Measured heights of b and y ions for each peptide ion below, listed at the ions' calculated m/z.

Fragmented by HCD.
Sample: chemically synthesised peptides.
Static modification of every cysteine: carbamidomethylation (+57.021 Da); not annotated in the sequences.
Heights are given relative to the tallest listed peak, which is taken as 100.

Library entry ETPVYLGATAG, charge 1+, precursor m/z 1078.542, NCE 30
231.098 27 b(2)
248.124 17 y(3)
328.150 16 b(3)
427.219 83 b(4)
590.282 100 b(5)
652.330 20 y(7)
703.366 69 b(6)
760.388 28 b(7)
831.425 44 b(8)
848.451 17 y(9)
932.472 19 b(9)

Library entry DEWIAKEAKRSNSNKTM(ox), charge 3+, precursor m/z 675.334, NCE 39
166.053 92 y(1)
245.077 72 b(2)
267.101 59 y(2)
395.196 15 y(3)
431.156 100 b(3)
541.275 11 y(9)²⁺
544.240 6 b(4)
576.793 16 y(10)²⁺
614.328 9 b(10)²⁺
641.314 39 y(11)²⁺
705.362 38 y(12)²⁺
740.880 98 y(13)²⁺
797.422 39 y(14)²⁺
815.403 15 b(14)²⁺
879.450 13 b(15)²⁺
890.462 13 y(15)²⁺
1152.579 7 y(10)

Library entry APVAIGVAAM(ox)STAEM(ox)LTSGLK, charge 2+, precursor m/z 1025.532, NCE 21
147.113 14 y(1)
169.097 4 b(2)
260.197 4 y(2)
268.166 15 b(3)
317.218 23 y(3)
339.203 48 b(4)
404.250 33 y(4)
452.287 90 b(5)
505.298 25 y(5)
509.308 25 b(6)
608.377 100 b(7)
618.382 14 y(6)
679.414 77 b(8)
750.451 47 b(9)
765.417 20 y(7)
799.892 7 y(16)²⁺
856.434 26 y(17)²⁺
891.952 41 y(18)²⁺
894.460 28 y(8)
897.486 35 b(10)
941.487 7 y(19)²⁺
965.497 28 y(9)
984.518 20 b(11)
1066.545 23 y(10)
1085.566 14 b(12)
1153.577 43 y(11)
1156.603 22 b(13)
1285.646 12 b(14)
1300.612 43 y(12)
1371.649 65 y(13)
1432.681 6 b(15)
1442.687 88 y(14)
1541.755 12 y(15)
1545.765 7 b(16)
1598.776 64 y(16)
1646.813 9 b(17)
1711.860 9 y(17)
1733.845 4 b(18)
1782.898 4 y(18)

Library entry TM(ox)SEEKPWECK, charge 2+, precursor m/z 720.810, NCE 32
147.113 14 y(1)
249.090 38 b(2)
307.143 60 y(2)
336.122 9 b(3)
436.186 16 y(3)
465.165 6 b(4)
553.253 2 y(8)²⁺
594.208 6 b(5)
596.769 19 y(9)²⁺
622.265 11 y(4)
670.286 15 y(10)²⁺
719.318 100 y(5)
722.303 4 b(6)
847.413 23 y(6)
976.456 20 y(7)
1005.435 4 b(8)
1105.498 11 y(8)
1134.477 6 b(9)
1192.530 59 y(9)
1294.508 2 b(10)

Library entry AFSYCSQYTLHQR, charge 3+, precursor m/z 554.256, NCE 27
175.119 3 y(1)
219.113 18 b(2)
303.178 6 y(2)
306.145 5 b(3)
409.219 2 y(6)²⁺
440.236 11 y(3)
516.765 11 y(8)²⁺
553.320 7 y(4)
596.780 42 y(9)²⁺
654.368 10 y(5)
678.312 26 y(10)²⁺
721.828 100 y(11)²⁺
795.362 5 y(12)²⁺
817.432 12 y(6)
945.490 4 y(7)
1032.522 10 y(8)
1192.553 5 y(9)